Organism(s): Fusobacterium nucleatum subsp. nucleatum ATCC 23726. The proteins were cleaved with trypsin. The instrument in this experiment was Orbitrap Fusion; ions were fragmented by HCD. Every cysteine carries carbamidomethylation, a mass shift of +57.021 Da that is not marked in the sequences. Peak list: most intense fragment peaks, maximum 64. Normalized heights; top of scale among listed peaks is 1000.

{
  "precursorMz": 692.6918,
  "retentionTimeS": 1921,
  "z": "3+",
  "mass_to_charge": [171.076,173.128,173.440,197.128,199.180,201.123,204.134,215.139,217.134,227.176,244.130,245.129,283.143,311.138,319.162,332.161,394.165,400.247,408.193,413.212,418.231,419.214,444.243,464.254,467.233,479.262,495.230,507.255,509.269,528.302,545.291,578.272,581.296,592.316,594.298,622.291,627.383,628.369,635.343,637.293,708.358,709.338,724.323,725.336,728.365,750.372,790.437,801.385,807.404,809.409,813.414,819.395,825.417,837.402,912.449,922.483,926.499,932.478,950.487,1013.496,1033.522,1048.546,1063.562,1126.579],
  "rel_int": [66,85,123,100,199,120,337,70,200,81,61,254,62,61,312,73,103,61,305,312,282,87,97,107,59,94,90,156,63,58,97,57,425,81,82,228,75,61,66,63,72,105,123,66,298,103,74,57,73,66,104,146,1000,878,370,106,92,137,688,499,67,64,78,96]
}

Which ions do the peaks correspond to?
173.128 = a2 | 197.128 = int(LT-H2O) | 199.180 = int(IL-CO) | 201.123 = b2 | 204.134 = y2 | 215.139 = int(LT) | 217.134 = int(PF-CO) | 227.176 = int(IL) | 244.130 = int(DK) | 245.129 = int(PF) | 283.143 = int(FY-CO) | 311.138 = int(FY) | 319.162 = y3 | 332.161 = int(SPF) | 394.165 = int(TYE) | 408.193 = int(PFY) | 413.212 = y7++ | 418.231 = y4 | 444.243 = b4 | 467.233 = b8-NH3++ | 507.255 = y9++ | 545.291 = b5 | 581.296 = y5 | 622.291 = int(PFYVD) | 708.358 = b6 | 728.365 = y6 | 807.404 = y7-H2O | 809.409 = a7 | 819.395 = b7-H2O | 825.417 = y7 | 837.402 = b7 | 912.449 = y8 | 932.478 = b8-H2O | 950.487 = b8 | 1013.496 = y9 | 1063.562 = b9 | 1126.579 = y10

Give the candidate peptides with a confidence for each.
1. ISDKTYEILTSPFYVDGK, near certain, 99%

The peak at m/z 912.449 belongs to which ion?
At m/z 912.449: y8, corresponding to the last 8 residues (SPFYVDGK), charge 1+.